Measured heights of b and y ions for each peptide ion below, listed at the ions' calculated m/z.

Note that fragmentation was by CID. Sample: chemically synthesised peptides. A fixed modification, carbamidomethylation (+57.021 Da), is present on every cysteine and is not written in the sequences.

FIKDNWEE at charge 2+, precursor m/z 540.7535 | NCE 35
mz[933.431]=619 y7
mz[820.347]=999 y6
mz[804.404]=360 b6
mz[692.252]=50 y5
mz[618.325]=70 b5
mz[577.225]=20 y4
mz[504.282]=50 b4
mz[467.227]=450 b7++
mz[463.182]=60 y3
mz[410.677]=30 y6++
mz[402.706]=40 b6++
mz[389.255]=40 b3
mz[277.103]=80 y2
mz[261.160]=270 b2

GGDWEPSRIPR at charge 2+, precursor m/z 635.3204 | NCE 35
mz[1095.522]=40 b10
mz[998.469]=40 b9
mz[885.385]=30 b8
mz[725.442]=40 y6
mz[606.810]=10 y10++
mz[578.299]=30 y9++
mz[545.199]=20 b5
mz[520.785]=999 y8++
mz[385.256]=30 y3
mz[363.224]=210 y6++
mz[272.172]=30 y2

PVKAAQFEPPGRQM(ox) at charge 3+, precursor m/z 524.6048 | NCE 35
mz[871.467]=320 b8
mz[830.383]=10 y7
mz[742.425]=30 b7
mz[703.881]=50 b13++
mz[701.340]=519 y6
mz[688.343]=30 y12++
mz[604.287]=190 y5
mz[595.356]=40 b6
mz[507.234]=40 y4
mz[484.764]=180 b9++
mz[467.298]=20 b5
mz[436.237]=340 b8++
mz[371.716]=20 b7++
mz[351.174]=999 y6++
mz[325.223]=10 b3
mz[302.647]=70 y5++

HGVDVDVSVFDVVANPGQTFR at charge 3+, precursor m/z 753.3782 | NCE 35
mz[1553.759]=31 b15
mz[1439.717]=31 b14
mz[1368.679]=31 b13
mz[1350.680]=15 y12
mz[1269.611]=138 b12
mz[1170.543]=230 b11
mz[1088.585]=15 y10
mz[1055.516]=77 b10
mz[1042.508]=138 b20++
mz[989.516]=138 y9
mz[968.974]=92 b19++
mz[925.476]=61 y17++
mz[918.450]=92 b18++
mz[908.447]=169 b9
mz[890.448]=353 y8
mz[854.420]=261 b17++
mz[825.910]=46 b16++
mz[819.411]=645 y7
mz[818.428]=46 y15++
mz[809.379]=123 b8
mz[777.383]=261 b15++
mz[768.894]=61 y14++
mz[725.378]=154 y13++
mz[722.347]=200 b7
mz[720.362]=891 b14++
mz[705.368]=799 y6
mz[684.843]=999 b13++
mz[675.844]=138 y12++
mz[635.309]=707 b12++
mz[623.278]=184 b6
mz[608.315]=61 y5
mz[602.309]=31 y11++
mz[585.775]=108 b11++
mz[551.294]=92 y4
mz[544.796]=31 y10++
mz[528.261]=46 b10++
mz[508.251]=31 b5
mz[495.262]=61 y9++
mz[454.727]=31 b9++
mz[445.728]=123 y8++
mz[423.235]=123 y3
mz[410.209]=77 y7++
mz[409.183]=31 b4
mz[353.188]=77 y6++
mz[322.187]=154 y2

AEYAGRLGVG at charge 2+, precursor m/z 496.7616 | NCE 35
mz[818.416]=80 b8
mz[792.436]=490 y8
mz[761.394]=70 b7
mz[648.310]=70 b6
mz[629.373]=350 y7
mz[558.336]=450 y6
mz[461.243]=40 y9++
mz[459.246]=999 b9++
mz[435.187]=260 b4
mz[409.711]=30 b8++
mz[396.722]=729 y8++
mz[381.201]=30 b7++
mz[364.150]=200 b3
mz[345.213]=100 y4
mz[315.190]=20 y7++
mz[232.129]=10 y3
mz[201.087]=200 b2
mz[175.108]=20 y2